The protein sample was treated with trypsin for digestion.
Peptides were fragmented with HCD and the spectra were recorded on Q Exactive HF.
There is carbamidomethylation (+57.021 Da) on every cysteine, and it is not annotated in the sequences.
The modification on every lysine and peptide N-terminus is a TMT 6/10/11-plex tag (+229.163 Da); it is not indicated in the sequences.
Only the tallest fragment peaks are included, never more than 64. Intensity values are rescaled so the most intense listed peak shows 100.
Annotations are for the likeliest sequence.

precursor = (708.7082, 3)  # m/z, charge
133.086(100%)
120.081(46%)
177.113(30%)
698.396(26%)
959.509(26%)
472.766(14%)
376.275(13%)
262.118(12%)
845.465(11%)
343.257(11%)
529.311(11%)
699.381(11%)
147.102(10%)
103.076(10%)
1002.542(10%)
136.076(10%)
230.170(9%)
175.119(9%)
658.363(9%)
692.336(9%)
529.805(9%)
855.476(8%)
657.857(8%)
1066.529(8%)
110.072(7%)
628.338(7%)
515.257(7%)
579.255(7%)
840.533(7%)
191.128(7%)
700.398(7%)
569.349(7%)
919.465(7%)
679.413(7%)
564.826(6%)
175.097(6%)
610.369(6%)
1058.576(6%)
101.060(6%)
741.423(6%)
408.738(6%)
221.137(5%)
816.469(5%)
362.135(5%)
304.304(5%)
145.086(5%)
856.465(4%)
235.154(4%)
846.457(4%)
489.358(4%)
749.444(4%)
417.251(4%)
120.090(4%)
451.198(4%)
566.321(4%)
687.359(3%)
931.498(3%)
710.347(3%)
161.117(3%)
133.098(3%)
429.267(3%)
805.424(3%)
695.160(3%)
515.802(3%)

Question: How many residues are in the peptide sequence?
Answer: 15 residues.

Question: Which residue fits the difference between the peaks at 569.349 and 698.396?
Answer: Taking the difference yields 129.047, in agreement with glutamate (E), residue mass 129.043.

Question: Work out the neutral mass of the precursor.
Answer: Evaluating 3 × (m/z − 1.00728) gives 2123.103 Da.

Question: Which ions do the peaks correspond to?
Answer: 120.081 (Imm-F) | 698.396 (b4) | 959.509 (b6) | 845.465 (b5) | 343.257 (b1) | 1002.542 (y8-CH4SO) | 230.170 (tag ion) | 175.119 (y1) | 692.336 (y5) | 1066.529 (y8) | 628.338 (y5-CH4SO) | 515.257 (y4-CH4SO) | 579.255 (y4) | 569.349 (b3) | 919.465 (y7) | 1058.576 (b7) | 741.423 (y6-CH4SO) | 451.198 (y3) | 805.424 (y6)

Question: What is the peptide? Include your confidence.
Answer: IPEEFNVFNLIQEM[Oxidation]R (firm)

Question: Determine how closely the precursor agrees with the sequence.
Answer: Expected m/z 708.7047; deviation +4.9 ppm.

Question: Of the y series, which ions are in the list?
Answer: y1, y3, y4, y5, y6, y7 and y8.